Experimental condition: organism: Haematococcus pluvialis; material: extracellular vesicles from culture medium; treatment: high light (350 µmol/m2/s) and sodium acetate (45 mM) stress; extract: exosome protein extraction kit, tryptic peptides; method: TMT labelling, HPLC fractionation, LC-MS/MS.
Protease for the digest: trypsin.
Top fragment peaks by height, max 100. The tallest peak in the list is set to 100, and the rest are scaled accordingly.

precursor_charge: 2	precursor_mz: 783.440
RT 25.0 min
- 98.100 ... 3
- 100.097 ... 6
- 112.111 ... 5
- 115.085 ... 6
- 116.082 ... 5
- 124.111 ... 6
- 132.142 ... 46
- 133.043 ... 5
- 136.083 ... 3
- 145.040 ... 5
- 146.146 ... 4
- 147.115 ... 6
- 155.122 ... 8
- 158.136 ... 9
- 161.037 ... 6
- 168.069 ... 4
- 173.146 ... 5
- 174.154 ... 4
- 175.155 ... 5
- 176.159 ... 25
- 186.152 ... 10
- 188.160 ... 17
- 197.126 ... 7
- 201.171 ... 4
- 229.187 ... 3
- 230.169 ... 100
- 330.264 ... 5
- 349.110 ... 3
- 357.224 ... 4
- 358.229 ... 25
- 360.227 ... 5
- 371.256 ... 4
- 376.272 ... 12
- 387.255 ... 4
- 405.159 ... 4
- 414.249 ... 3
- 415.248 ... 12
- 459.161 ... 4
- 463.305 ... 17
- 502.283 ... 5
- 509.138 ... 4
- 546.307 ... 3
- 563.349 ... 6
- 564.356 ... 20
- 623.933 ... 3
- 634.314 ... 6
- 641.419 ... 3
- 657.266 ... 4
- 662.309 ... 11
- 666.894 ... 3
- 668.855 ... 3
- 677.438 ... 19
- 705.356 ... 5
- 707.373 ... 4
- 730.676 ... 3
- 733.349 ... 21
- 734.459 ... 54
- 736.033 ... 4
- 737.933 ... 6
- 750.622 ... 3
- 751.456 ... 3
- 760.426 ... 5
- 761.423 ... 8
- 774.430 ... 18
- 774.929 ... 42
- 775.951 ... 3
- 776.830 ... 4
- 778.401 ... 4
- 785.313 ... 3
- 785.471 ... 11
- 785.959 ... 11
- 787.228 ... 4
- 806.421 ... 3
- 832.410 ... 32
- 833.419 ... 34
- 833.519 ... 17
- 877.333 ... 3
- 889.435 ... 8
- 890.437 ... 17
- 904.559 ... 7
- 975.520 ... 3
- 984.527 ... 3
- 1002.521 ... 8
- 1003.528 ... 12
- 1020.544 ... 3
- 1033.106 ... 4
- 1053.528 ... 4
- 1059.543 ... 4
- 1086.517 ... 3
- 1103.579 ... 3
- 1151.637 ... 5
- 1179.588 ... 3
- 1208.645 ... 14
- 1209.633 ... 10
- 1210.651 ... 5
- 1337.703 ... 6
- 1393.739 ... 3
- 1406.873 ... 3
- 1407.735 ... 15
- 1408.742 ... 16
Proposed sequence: [TMT6plex]-QGSC[Carbamidomethyl]AVGLTSK[TMT6plex]
Confidence: very strong, 99%
Theoretical neutral mass: 1564.8649 Da
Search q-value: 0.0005
Source protein: Proteasome subunit alpha type (HaLaN_08589, A0A699YTA5)
Location: 31-41
Measured neutral mass: 1564.865 Da
Fragment annotation: 230.169 (tag ion), 734.459 (y5), 774.929 (precursor-NH3 2+), 833.419 (b6 M+1), 832.410 (b6), 358.229 (b1), 733.349 (b5), 564.356 (y3), 677.438 (y4), 774.430 (precursor-H2O 2+), 833.519 (y6), 463.305 (y2), 1208.645 (y10), 415.248 (b2), 376.272 (y1), 662.309 (b4), 1002.521 (b8), 889.435 (b7), 904.559 (y7), 634.314 (a4), 705.356 (a5), 502.283 (b3), 133.043 (immonium C(cam)), 1151.637 (y9), 387.255 (a2), 984.527 (b8-H2O), 1103.579 (b9)